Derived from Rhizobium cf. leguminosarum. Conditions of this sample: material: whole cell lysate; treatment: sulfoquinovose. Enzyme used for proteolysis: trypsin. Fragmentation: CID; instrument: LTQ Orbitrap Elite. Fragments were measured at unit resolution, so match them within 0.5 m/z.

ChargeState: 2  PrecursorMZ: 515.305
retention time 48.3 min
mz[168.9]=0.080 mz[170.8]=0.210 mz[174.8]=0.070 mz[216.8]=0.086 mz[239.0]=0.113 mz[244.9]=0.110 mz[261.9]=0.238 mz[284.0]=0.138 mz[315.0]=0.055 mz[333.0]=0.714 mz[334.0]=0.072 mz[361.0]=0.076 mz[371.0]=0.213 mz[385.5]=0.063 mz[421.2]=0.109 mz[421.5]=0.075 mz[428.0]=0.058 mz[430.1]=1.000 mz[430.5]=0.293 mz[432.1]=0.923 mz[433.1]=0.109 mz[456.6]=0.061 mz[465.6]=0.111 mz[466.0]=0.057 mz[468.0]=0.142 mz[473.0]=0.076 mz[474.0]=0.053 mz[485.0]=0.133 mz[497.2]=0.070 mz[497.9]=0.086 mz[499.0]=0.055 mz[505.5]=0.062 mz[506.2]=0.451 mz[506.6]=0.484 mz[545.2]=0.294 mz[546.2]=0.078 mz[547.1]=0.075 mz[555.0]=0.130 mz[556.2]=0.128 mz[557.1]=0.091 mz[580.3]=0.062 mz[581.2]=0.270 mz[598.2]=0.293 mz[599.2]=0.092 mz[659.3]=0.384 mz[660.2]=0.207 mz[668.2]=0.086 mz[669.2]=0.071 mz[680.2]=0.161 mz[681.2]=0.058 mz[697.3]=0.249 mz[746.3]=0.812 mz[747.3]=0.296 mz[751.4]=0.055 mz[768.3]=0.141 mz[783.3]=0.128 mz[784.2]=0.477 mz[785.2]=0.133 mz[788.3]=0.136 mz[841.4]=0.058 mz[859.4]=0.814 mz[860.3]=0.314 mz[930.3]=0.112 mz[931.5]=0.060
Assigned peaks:
170.8 → b2
174.8 → y1
261.9 → y2
284.0 → b3
315.0 → y3-H2O
333.0 → y3
371.0 → b4
430.1 → y8++
432.1 → y4
433.1 → y4 M+1
456.6 → y9-H2O++
465.6 → y9++
468.0 → b5-NH3
485.0 → b5
506.6 → parent-H2O++
545.2 → y5
546.2 → y5 M+1
580.3 → b6-H2O
581.2 → b6-NH3
598.2 → b6
599.2 → b6 M+1
659.3 → y6
660.2 → y6 M+1
680.2 → b7-NH3
681.2 → b7-NH3 M+1
697.3 → b7
746.3 → y7
747.3 → y7 M+1
751.4 → b8-NH3
768.3 → b8
841.4 → y8-H2O
859.4 → y8
860.3 → y8 M+1
930.3 → y9
931.5 → y9 M+1
Peptide: VALSNLVASR
Posterior probability: 99%
Lower-ranked matches: none found
Backbone bonds with an ion: 9 of 9
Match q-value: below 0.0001
Observed mass: 1028.595 Da